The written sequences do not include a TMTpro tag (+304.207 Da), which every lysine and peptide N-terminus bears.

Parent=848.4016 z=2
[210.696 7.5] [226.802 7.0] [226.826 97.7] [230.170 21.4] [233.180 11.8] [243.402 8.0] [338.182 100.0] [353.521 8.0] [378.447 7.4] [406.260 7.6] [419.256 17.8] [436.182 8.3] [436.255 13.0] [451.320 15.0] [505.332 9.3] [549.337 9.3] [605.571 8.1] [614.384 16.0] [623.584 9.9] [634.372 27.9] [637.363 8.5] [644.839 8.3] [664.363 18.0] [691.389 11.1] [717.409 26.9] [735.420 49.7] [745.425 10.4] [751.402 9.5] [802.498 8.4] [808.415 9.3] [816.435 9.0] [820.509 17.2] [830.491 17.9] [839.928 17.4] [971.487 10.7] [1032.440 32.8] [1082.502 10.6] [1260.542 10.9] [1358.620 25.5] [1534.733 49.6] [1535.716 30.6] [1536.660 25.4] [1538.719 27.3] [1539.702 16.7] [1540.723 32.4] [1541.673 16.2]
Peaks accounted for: {"y(2)": 338.182, "y(9)": 1032.440, "y(11)": 1260.542, "b(1)": 436.255, "b(2)": 549.337, "b(3)": 664.363, "b(4)": 751.402, "b(5)": 808.415, "b(6)": 971.487, "b(10)": 1358.620, "y(3)-NH3": 436.182}
Top candidate: MLDSGYNSADYR (prob. 99%)
Molecular formula: C66[13C]7H111N17[15N]2O25S; Monoisotopic mass: 1694.7895 Da; Precursor mass error: -0.5 ppm; Matched intensity: 27%; Measured neutral mass: 1694.789 Da; Order not fixed by the main ion series: N7-D10, Y11-R12

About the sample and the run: Sampled organism(s): Bdellovibrio bacteriovorus HD100. Enzyme used for proteolysis: trypsin. The instrument in this experiment was Orbitrap Fusion Lumos.